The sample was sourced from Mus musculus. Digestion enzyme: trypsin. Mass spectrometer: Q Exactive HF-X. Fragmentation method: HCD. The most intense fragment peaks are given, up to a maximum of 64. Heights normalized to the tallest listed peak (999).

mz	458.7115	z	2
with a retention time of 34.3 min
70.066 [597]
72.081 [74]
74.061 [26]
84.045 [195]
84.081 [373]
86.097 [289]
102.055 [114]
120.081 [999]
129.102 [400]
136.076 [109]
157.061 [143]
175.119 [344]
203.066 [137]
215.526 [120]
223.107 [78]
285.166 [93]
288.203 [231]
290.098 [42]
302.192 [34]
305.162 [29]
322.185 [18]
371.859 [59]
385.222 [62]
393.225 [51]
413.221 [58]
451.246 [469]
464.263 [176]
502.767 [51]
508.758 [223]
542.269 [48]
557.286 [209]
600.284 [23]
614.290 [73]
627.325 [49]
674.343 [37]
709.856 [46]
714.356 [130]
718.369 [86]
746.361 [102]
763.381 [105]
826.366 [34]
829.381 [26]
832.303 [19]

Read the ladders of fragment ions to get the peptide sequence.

The neutral mass is 915.408 Da for the 2+ precursor at m/z 458.7115.

y series from the C-terminal end, starting value H2O + H+ (19.018):
y1 175.119: +156.101 = R
y2 322.185: +147.066 = F
y3 393.225: +71.040 = A
y4 464.263: +71.038 = A
y5 627.325: +163.062 = Y
y6 714.356: +87.031 = S
y7 829.381: +115.025 = D
Remaining mass between the last y ion and MH+: 87.03 = S

b-ion ladder, read starting at the N-terminus, from a single proton (1.007):
b2 203.066: +202.059 = a mass that would fit A + M, or C + V, or D + S
b3 290.098: +87.032 = S

Matched peptide: SDSYAAFR. Calculated mass: 915.409 Da.

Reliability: secure, 99%
Fragment ions: F immonium = 120.081, Y immonium = 136.076, y1 = 175.119, b2 = 203.066, b3 = 290.098, y2-NH3 = 305.162, y2 = 322.185, y3 = 393.225, y4 = 464.263, y5 = 627.325, y6 = 714.356, y7 = 829.381